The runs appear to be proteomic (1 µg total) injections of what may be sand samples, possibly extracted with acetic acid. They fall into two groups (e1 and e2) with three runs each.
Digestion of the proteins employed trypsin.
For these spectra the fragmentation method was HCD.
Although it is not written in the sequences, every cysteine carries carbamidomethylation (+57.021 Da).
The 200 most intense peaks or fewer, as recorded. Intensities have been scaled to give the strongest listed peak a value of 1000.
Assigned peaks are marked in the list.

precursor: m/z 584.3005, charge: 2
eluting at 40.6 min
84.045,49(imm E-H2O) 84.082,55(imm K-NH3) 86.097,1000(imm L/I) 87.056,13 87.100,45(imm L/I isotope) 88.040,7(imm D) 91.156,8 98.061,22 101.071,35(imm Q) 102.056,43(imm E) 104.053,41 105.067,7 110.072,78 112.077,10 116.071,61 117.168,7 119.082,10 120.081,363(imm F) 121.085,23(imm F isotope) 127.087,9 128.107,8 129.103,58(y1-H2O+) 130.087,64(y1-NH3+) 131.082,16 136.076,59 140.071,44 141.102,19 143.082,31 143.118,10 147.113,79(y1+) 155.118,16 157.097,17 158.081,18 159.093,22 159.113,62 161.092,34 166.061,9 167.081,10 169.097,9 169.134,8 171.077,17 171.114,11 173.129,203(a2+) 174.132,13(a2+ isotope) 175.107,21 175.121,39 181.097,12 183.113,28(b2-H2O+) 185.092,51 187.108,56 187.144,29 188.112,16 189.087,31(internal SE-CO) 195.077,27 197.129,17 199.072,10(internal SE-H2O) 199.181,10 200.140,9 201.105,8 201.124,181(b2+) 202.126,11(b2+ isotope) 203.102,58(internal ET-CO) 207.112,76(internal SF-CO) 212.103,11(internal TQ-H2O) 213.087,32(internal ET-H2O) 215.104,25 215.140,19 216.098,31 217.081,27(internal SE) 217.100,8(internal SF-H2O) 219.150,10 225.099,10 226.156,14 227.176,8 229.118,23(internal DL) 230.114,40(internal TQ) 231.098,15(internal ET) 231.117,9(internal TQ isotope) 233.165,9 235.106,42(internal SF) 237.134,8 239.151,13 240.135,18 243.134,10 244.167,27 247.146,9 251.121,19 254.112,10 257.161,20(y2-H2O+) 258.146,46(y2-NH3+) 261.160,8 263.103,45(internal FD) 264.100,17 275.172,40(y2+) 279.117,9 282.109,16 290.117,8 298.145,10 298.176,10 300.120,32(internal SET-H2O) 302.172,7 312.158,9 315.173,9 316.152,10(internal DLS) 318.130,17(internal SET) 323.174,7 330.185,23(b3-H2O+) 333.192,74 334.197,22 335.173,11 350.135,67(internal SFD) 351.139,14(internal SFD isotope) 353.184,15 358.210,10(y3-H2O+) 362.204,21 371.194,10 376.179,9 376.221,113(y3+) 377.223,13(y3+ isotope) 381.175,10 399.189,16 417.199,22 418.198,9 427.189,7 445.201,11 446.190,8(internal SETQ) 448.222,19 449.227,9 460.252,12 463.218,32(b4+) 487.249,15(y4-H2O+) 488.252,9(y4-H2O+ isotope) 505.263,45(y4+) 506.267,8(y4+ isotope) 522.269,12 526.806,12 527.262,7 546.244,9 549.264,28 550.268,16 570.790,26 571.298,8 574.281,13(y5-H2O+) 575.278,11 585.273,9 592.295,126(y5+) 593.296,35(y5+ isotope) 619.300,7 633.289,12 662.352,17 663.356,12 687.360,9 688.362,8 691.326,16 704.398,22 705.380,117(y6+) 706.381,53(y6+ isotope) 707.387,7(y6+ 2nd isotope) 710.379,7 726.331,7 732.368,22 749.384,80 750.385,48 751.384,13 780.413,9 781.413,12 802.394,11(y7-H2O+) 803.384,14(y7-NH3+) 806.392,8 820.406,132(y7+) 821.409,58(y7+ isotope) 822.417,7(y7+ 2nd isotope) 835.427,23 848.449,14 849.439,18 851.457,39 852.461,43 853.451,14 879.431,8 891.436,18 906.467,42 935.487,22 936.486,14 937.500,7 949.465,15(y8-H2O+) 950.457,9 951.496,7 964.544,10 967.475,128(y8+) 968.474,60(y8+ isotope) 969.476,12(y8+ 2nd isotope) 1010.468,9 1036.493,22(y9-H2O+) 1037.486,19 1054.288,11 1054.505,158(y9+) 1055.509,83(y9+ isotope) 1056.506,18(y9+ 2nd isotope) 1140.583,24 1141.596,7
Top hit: ISFDLSETQK (confidence 99%)
Mods: none
Precursor error: +3.9 ppm
Share of listed intensity explained: 64%
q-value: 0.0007
Peptide ends: one end was not made by the enzyme
Order not fixed by the main ion series: none